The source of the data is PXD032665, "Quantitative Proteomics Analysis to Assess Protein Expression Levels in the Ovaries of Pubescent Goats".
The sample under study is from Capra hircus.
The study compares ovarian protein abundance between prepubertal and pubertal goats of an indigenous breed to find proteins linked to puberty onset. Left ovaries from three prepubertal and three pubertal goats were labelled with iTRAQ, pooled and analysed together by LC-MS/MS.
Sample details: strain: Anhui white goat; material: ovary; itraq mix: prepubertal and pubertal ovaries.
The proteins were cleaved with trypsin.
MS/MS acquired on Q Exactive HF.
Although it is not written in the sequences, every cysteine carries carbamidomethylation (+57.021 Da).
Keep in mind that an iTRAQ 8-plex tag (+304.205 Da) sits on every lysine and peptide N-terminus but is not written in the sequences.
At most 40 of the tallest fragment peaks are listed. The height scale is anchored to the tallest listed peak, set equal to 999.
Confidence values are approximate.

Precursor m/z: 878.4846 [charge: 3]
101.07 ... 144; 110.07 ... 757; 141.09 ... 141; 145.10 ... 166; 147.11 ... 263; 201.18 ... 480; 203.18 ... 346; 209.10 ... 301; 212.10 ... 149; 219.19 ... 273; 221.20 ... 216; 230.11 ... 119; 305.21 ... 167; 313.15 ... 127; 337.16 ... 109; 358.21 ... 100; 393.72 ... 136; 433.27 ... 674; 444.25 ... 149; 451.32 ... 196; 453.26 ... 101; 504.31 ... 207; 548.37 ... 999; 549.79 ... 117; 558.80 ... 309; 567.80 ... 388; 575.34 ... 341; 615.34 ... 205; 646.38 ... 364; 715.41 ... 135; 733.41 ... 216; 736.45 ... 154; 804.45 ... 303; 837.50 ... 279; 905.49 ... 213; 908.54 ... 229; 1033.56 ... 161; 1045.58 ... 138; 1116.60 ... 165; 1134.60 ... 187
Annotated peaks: 548.37 [y2], 110.07 [Imm-H], 433.27 [b1], 646.38 [b4], 575.34 [b3], 804.45 [b6], 209.10 [int. HA], 837.50 [y5], 908.54 [y6], 733.41 [b5], 905.49 [b7], 504.31 [b2], 451.32 [y1], 1134.60 [b9], 1116.60 [b9-H2O], 1033.56 [b8], 736.45 [y4], 212.10 [int. TQ-H2O], 444.25 [int. TQTI], 101.07 [Imm-Q], 1045.58 [y7], 715.41 [b5-H2O], 230.11 [int. TQ], 337.16 [int. AQH]
Best match: QAAASATQTIAAAQHATSTPK, probability 99%
PTMs: only the fixed ones | Molecular formula: C98[13C]14H189N33[15N]2O37 | Calculated monoisotopic mass: 2632.4394 Da | Backbone bonds with an ion: 15 of 20 | Measured neutral mass: 2632.432 Da